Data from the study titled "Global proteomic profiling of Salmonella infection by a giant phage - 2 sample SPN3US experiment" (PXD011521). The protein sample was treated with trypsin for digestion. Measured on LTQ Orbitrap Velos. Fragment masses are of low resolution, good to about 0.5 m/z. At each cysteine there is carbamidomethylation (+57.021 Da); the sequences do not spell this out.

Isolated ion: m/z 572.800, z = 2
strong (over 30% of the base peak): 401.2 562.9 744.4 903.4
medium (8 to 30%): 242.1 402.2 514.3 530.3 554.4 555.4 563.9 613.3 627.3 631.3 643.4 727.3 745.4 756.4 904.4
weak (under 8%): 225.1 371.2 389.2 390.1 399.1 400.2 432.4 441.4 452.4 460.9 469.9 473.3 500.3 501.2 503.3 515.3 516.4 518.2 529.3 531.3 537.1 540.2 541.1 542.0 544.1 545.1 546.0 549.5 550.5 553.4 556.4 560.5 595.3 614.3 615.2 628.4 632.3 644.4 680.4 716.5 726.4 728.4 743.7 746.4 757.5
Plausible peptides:
  LQM[Oxidation]ELIPER (near certain)
Modifications: oxidation on M3; Chemical formula: C49H85N13O16S; Matched intensity: 58%; Precursor neutral mass: 1143.585 Da; Order not shown by the fragments: L1-Q2, P7-R9
Ion assignments: b2-17 (225.1) | b2 (242.1) | b3-18 (371.2) | b3 (389.2) | y3 (401.2) | y3+i (402.2) | b4-18 (500.3) | y4 (514.3) | y4+i (515.3) | b4 (518.2) | b5-18 (613.3) | y5 (627.3) | y5+i (628.4) | b5 (631.3) | b5+i (632.3) | b6-18 (726.4) | b6-17 (727.3) | b6-17+i (728.4) | b6 (744.4) | b6+i (745.4) | y6 (756.4) | y6+i (757.5) | y7 (903.4) | y7+i (904.4)